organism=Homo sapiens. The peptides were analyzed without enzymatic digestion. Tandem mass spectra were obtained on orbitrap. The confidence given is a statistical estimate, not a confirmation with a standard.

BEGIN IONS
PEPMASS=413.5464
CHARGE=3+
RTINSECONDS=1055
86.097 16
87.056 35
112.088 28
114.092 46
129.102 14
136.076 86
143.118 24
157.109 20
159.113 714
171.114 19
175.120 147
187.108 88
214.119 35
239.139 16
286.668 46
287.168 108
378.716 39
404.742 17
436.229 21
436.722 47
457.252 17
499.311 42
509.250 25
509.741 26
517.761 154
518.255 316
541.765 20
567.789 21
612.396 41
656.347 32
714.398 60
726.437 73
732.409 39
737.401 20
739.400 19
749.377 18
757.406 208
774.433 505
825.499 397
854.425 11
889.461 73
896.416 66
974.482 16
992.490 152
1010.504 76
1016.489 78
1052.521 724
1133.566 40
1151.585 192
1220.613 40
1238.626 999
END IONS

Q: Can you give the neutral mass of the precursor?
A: Applying (m/z − 1.00728) × 3 yields 1237.617 Da.

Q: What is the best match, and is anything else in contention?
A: SVYDSRARER
Match confidence: 98%
Other contenders: -

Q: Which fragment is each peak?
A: y1 = 175.120 | y6 = 774.433 | y7 = 889.461 | y8 = 1052.521 | y9 = 1151.585 | b2 = 187.108 | y1-H2O = 157.109 | y6-NH3 = 757.406 | y6-H2O++ = 378.716 | y7-H2O++ = 436.229 | y7-NH3++ = 436.722 | y8-H2O++ = 517.761 | y8-NH3++ = 518.255 | y9-NH3++ = 567.789 | a2 = 159.113 | parent = 1238.626 | imm R-NH3 = 112.088 | imm Y = 136.076

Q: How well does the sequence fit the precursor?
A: The error is +0.8 ppm relative to the theoretical m/z of 413.5461.

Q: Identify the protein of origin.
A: Sentrin-specific protease 1 (SENP1, Q9P0U3), residues 347 to 356.

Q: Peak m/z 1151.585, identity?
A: m/z 1151.585 is y9: the last 9 residues (VYDSRARER), charge 1+.